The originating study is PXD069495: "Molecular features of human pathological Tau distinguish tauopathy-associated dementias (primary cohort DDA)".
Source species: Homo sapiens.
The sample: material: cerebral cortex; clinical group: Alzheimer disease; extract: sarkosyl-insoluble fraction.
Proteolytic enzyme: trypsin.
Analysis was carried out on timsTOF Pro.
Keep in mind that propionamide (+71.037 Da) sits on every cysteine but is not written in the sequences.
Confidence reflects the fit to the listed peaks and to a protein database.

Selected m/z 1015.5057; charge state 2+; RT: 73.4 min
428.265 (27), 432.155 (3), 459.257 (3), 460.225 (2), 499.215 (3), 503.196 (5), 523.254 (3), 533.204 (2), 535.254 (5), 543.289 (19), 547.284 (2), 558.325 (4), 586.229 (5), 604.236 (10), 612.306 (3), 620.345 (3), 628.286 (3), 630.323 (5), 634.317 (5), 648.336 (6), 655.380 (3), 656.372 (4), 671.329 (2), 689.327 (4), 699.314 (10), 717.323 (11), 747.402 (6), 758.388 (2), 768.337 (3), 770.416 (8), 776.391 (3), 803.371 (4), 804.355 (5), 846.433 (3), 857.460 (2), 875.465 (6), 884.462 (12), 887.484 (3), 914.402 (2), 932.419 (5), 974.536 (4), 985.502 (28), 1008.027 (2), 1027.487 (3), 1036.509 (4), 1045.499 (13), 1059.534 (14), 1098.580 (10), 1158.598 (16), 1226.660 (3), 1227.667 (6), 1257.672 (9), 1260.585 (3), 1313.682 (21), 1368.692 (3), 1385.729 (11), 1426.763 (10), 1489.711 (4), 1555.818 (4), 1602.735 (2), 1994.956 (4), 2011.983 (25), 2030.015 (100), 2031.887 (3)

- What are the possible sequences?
  ACADATLSQITNNIDPVGR
Confidence: near certain

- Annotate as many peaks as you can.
  428.265 [y4]; 432.155 [b4]; 503.196 [b5]; 543.289 [y5]; 586.229 [b6-H2O]; 604.236 [b6]; 648.336 [y12-H2O²⁺]; 656.372 [y6]; 689.327 [a7]; 699.314 [b7-H2O]; 717.323 [b7]; 770.416 [y7]; 804.355 [b8]; 884.462 [y8]; 914.402 [b9-H2O]; 932.419 [b9]; 985.502 [y9]; 1027.487 [b10-H2O]; 1045.499 [b10]; 1098.580 [y10]; 1226.660 [y11]; 1260.585 [b12]; 1313.682 [y12]; 1426.763 [y13]; 1602.735 [b15]

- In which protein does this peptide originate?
  Guanine nucleotide-binding protein G(I)/G(S)/G(T) subunit beta-1 (GNB1, P62873), residues 24 to 42.

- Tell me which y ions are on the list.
  y4, y5, y6, y7, y8, y9, y10, y11, y12 and y13.

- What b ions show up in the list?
  b4, b5, b6, b7, b8, b9, b10, b12 and b15.